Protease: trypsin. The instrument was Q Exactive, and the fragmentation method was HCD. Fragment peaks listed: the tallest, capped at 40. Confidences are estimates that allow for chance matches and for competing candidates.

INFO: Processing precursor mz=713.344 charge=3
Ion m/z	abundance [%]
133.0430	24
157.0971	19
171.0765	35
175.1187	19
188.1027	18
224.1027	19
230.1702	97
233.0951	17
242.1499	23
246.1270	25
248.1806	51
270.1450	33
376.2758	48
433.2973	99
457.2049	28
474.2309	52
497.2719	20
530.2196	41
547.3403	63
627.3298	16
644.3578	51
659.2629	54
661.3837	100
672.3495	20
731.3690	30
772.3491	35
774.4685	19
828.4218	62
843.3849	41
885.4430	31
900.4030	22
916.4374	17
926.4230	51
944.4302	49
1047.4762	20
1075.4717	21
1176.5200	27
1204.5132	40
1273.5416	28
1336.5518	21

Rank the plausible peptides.
EREDEIATMEC(+57.02)INNGK(+229.16) (prob. 90%)

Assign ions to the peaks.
[(376.28, "y1"), (433.30, "y2"), (547.34, "y3"), (661.38, "y4"), (774.47, "y5"), (530.22, "b4"), (659.26, "b5"), (772.35, "b6"), (843.38, "b7"), (944.43, "b8"), (1075.47, "b9"), (1204.51, "b10"), (644.36, "y4-NH3"), (731.37, "y11-H2O++"), (926.42, "b8-H2O"), (916.44, "a8"), (1047.48, "a9"), (1176.52, "a10"), (233.10, "int TM"), (133.04, "Imm-C(cam)"), (230.17, "cleaved tag")]

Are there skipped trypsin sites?
1, after R2.

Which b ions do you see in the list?
b4, b5, b6, b7, b8, b9 and b10.